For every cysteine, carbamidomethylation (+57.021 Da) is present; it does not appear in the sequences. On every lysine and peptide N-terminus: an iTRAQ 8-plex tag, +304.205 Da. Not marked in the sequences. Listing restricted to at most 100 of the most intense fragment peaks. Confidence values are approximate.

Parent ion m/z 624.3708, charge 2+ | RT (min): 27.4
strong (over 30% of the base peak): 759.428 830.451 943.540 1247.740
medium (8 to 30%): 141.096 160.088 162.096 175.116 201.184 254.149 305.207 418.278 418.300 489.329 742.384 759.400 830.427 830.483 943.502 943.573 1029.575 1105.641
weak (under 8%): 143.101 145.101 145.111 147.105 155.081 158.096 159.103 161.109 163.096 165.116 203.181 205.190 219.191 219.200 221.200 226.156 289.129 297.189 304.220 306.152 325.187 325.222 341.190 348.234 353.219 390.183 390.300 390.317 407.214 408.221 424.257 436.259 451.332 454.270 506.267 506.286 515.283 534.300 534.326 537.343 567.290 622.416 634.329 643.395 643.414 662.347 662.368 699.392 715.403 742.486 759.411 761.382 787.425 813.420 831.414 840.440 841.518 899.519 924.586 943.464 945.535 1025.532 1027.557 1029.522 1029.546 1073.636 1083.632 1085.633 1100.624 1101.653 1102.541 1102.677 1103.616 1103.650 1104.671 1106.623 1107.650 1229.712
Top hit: IAPGVVTMR [near certain, 99%]
Mods: only the fixed ones
Molecular formula: C48[13C]7H98N15[15N]O14S
Calculated monoisotopic mass: 1246.7374 Da
Mass error: -8.3 ppm
Share of listed intensity explained: 33%
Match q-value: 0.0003
Taxon: Mus musculus
Precursor neutral mass: 1246.727 Da
Peaks accounted for:
y(1)+: 175.116
y(3)+: 407.214
y(4)+: 506.267
y(6)+: 662.368
y(7)+: 759.411
y(8)+: 830.451
b(1)+: 418.300
b(2)+: 489.329
b(4)+: 643.414
b(5)+: 742.486
b(8)+: 1073.636
y(2)-NH3+: 289.129
y(3)-NH3+: 390.183
y(7)-NH3+: 742.384
y(8)-NH3+: 813.420
b(7)-H2O+: 924.586
a(1)+: 390.300
p+: 1247.740

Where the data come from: The sample derives from Mus musculus. Experimental condition: material: cultured fibroblast cells; time: 24 h treatment; medium: DMEM with 10% fetal bovine serum; mixed in run: normal NIH-3T3 and Ras-transformed NIH-3T3 cells treated with vehicle (DMSO), geldanamycin, PU-H71 or pochoxime A. The sample was digested using trypsin. For these measurements the instrument was TripleTOF 5600.